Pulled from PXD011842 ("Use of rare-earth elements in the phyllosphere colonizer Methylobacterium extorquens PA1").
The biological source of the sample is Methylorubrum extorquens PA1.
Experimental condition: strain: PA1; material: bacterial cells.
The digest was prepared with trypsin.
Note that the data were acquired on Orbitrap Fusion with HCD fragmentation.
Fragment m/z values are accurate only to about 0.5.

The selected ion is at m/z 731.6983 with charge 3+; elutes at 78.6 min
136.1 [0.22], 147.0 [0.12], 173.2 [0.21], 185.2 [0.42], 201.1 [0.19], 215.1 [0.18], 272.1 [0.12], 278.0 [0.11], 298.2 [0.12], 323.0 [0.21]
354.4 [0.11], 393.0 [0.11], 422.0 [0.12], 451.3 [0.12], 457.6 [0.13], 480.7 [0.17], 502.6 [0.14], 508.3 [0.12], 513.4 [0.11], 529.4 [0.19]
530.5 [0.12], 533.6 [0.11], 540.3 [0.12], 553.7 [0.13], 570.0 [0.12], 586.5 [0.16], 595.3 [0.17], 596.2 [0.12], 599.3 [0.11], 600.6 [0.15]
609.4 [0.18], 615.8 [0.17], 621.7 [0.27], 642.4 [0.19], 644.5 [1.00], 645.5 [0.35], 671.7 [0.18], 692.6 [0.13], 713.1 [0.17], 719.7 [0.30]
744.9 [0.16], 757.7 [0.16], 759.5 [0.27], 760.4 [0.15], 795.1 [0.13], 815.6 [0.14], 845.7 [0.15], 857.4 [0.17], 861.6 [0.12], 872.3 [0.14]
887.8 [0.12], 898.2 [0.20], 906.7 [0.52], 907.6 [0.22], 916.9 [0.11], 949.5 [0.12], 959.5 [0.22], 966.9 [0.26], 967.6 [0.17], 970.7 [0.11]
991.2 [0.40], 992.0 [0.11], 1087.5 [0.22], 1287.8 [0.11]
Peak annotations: 644.5 y5; 323.0 y5^2; 759.5 y6; 906.7 y7; 898.2 y15^2; 599.3 y15^3; 991.2 y17^2; 1087.5 b10; 595.3 b11^2; 1287.8 b12; 529.4 y4-18; 185.2 a2; 645.5 y5+i; 760.4 y6+i; 907.6 y7+i
Shortlist:
1) VLADC(cam)RDSGITVFDPVSWR | 90%
Mods: carbamidomethylation on C5
Calculated monoisotopic mass: 2192.0684 Da
Mass error: +2.1 ppm
Matched intensity: 38%
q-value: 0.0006
Measured neutral mass: 2192.073 Da